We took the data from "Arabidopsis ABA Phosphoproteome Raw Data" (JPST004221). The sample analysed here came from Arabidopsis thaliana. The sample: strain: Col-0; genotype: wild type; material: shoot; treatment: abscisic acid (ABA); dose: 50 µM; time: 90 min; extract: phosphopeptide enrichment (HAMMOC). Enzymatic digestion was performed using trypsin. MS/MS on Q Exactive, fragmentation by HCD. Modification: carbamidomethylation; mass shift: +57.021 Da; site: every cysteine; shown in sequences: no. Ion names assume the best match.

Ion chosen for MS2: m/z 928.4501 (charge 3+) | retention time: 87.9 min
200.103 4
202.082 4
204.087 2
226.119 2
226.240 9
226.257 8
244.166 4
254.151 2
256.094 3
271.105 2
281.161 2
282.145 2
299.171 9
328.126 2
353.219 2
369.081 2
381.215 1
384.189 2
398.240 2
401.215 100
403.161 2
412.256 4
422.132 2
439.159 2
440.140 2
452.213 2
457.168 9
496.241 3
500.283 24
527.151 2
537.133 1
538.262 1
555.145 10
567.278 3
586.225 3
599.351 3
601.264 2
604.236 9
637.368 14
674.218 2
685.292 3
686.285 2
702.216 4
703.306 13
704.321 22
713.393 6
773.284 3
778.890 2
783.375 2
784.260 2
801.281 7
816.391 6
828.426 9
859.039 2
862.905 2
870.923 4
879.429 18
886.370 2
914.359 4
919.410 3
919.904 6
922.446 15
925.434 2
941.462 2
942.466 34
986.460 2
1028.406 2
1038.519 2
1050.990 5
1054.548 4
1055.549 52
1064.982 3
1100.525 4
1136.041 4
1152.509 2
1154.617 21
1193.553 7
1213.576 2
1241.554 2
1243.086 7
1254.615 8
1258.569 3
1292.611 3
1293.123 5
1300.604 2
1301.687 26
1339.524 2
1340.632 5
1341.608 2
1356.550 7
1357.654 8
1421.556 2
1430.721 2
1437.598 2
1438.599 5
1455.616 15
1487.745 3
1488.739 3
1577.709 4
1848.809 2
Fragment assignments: y2 = 244.166, y4 = 412.256, y6 = 637.368, y8 = 942.466, y11 = 1213.576, y12 = 1300.604, y15 = 1577.709, y19^2 = 986.460, y20^2 = 1050.990, y21^2 = 1100.525, y22^2 = 1136.041, y23^2 = 1193.553, y24^2 = 1243.086, y25^2 = 1292.611, b2 = 200.103, b3 = 299.171, b4 = 398.240, y8-NH3 = 925.434, b3-H2O = 281.161, b3-NH3 = 282.145, b4-NH3 = 381.215, b5-NH3 = 496.241, b6-NH3 = 567.278, b11-H2O^2 = 538.262, b18-H2O^2 = 862.905, b21-H2O^2 = 1064.982, precursor-H2O^3 = 922.446, internal W[Trp->Kynurenin]DP = 403.161, y25^2 iso1 = 1293.123
Proposed sequence: QAVVDAVESGHIGGYSGDVW[Trp->Kynurenin]DPQPAPK - highly likely
Elemental formula: C122H183N33O42; Monoisotopic mass: 2782.3198 Da; Matched intensity: 23%; Bonds covered: 14 of 26; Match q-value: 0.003